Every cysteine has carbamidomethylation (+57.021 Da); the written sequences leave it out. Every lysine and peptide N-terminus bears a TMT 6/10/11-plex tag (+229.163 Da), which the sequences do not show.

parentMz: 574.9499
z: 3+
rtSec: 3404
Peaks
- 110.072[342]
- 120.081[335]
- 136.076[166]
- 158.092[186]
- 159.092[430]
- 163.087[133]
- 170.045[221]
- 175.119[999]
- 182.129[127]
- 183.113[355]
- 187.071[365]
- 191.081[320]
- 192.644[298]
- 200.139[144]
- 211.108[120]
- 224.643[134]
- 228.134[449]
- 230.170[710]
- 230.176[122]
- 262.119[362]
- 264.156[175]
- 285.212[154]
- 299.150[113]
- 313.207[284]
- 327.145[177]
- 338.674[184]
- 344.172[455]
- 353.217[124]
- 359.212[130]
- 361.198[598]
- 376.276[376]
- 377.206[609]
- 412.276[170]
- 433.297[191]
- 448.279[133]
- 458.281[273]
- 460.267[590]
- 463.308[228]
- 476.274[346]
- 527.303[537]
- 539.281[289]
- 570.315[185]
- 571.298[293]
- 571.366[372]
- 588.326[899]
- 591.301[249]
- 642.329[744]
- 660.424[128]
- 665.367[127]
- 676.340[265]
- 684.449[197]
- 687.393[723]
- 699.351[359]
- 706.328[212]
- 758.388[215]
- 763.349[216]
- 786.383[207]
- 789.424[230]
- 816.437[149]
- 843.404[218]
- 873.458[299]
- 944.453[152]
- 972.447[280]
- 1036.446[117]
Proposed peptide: M(ox)VDDGSGEVQVWR
P(correct): 99%
Calculated monoisotopic mass: 1721.8246 Da; Precursor error: +1.9 ppm; Bonds covered: 12 of 12; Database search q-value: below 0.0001; Protein: Villin-1 (VIL1, P09327); Precursor neutral mass: 1721.828 Da
Peak identities:
y1 +R 175.119
y2 +W 361.198
y3 +V 460.267
y4 +Q 588.326
y5 +V 687.393
y6 +E 816.437
y7 +G 873.458
b1 +M(ox) 377.206
b2 +V 476.274
b3 +D 591.301
b4 +D 706.328
b5 +G 763.349
b8 +SGE 1036.446
y1-17 158.092
y2-17 344.172
y4-18 570.315
y4-17 571.298
b2-64 412.276
b3-64 527.303
b4-64 642.329
b5-64 699.351
b6-64 786.383
b7-64 843.404
b8-64 972.447
a2 448.279
W immonium 159.092
cleaved tag 230.170

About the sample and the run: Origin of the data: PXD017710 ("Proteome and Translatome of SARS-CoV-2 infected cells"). The sample originates from Homo sapiens. Recorded for this sample: run type: fraction series; material: cells; fraction: 2. Digestion was done with trypsin. Setup: Q Exactive HF, HCD.